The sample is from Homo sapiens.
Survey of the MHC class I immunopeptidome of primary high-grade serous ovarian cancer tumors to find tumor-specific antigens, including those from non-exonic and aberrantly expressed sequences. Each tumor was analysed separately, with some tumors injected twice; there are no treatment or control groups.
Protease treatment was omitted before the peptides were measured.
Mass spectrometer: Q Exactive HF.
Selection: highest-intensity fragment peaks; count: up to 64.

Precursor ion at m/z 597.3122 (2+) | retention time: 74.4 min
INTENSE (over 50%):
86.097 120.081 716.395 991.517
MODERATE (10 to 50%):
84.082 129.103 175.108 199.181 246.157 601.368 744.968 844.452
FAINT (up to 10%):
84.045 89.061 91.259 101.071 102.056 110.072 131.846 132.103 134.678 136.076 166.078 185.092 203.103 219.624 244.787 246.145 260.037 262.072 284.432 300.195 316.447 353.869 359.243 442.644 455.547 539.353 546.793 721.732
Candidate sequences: {"TTFQDELIRA": "99%"}
PTMs: none
Calculated mass: 1192.6088 Da
Intensity explained: 69%
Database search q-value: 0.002
Protein: Microtubule-associated protein 9 (MAP9, Q49MG5)
Location: 22-31
Precursor neutral mass: 1192.610 Da
Residues whose order the peaks leave open: E6-L7, R9-A10
Peak assignments: y_6 = 716.395, y_8 = 991.517, immonium F = 120.081, immonium L/I = 86.097, y_7 = 844.452, a_2 = 175.108, y_2 = 246.157, y_5 = 601.368, b_2 = 203.103, y_9^2 = 546.793, immonium E = 102.056, immonium E-18 = 84.045, immonium Q = 101.071, y_3 = 359.243, b_2-18 = 185.092